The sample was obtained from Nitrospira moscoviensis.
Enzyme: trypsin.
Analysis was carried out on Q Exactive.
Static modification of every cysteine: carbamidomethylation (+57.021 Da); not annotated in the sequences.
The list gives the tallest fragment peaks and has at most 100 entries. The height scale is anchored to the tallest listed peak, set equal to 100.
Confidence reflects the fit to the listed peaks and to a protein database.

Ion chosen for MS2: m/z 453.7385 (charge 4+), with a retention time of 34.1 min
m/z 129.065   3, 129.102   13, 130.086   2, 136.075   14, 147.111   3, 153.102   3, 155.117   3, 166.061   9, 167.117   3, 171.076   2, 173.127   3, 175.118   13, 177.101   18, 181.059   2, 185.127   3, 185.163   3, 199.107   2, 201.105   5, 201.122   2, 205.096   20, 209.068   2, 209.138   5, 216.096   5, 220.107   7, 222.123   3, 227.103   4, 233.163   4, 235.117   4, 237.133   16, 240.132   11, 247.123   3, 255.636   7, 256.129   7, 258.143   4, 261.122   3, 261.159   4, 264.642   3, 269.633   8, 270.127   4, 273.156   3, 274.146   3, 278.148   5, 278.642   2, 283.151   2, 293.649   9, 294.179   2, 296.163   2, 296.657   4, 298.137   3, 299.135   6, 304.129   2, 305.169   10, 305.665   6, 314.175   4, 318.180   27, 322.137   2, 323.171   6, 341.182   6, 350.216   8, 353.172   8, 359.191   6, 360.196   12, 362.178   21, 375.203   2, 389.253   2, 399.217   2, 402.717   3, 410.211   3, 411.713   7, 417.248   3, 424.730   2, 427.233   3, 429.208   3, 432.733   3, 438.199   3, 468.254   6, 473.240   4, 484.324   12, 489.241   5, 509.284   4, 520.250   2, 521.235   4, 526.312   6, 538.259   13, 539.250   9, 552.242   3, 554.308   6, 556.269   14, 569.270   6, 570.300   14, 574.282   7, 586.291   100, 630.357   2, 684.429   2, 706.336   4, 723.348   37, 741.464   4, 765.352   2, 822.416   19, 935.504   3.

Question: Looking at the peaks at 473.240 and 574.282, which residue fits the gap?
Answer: The interval measures 101.042 and matches threonine (T), residue mass 101.048.

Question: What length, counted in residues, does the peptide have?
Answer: Peptide length = 16 residues.

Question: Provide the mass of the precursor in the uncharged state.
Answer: 1810.925 Da, calculated as (m/z − 1.00728) × 4.

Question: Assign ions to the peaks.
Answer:
175.118	y1 +R
360.196	y3 +AN
489.241	y4 +E
586.291	y5 +P
293.649	y5++
723.348	y6 +H
362.178	y6++
822.416	y7 +V
411.713	y7++
935.504	y8 +I
468.254	y8++
570.300	y10++ +GF
258.143	b2 +EK
359.191	b3 +T
473.240	b4 +N
574.282	b5 +T
569.270	y5-NH3
353.172	y6-H2O++
240.132	b2-H2O
341.182	b3-H2O
556.269	b5-H2O
278.642	b5-H2O++
173.127	internal TV-CO
177.101	internal GF-CO
199.107	internal PE-CO
201.122	internal TV
205.096	internal GF
209.138	internal VH-CO
216.096	internal TN
227.103	internal PE
233.163	internal FI-CO
235.117	internal HP
237.133	internal VH
261.159	internal FI
298.137	internal PEA
318.180	internal GFI
350.216	internal IVH
417.248	internal VGFI

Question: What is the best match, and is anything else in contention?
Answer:
  EKTNTVGFIVHPEANR, probability 99%

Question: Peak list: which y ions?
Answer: y1, y3, y4, y5, y6, y7, y8 and y10.

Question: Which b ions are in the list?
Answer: b2, b3, b4 and b5.